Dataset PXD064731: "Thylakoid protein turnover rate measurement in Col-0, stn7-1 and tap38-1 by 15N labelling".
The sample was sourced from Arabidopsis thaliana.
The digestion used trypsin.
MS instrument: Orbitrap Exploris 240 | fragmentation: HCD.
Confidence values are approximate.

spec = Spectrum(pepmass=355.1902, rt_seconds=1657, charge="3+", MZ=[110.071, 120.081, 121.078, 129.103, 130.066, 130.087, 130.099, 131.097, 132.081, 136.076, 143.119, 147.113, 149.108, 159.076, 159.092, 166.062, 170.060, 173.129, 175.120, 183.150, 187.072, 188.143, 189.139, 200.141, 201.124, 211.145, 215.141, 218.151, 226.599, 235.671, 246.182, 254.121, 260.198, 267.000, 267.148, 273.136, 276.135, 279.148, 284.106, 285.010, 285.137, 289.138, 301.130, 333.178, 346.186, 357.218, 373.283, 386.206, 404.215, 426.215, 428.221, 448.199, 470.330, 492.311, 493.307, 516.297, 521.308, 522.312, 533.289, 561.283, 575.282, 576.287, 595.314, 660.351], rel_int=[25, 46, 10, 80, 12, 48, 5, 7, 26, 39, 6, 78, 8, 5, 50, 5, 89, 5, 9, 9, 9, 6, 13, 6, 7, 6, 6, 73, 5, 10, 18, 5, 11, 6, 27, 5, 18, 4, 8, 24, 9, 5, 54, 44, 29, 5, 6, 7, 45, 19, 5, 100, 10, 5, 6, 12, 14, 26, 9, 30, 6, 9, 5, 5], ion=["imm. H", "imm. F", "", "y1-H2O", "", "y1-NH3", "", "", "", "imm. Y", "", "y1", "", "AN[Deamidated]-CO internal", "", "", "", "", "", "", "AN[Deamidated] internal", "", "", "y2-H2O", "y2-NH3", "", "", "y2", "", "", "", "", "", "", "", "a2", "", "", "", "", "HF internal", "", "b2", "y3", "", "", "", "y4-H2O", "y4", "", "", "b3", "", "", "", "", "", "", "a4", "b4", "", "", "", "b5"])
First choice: YHFLVAN[Deamidated]AK, 99%
Molecular formula: C51H74N12O13 | Theoretical neutral mass: 1062.5498 Da | Mass error: -1.0 ppm | Matched intensity: 56% | Neutral mass: 1062.549 Da | Order taken from the database: Y1-H2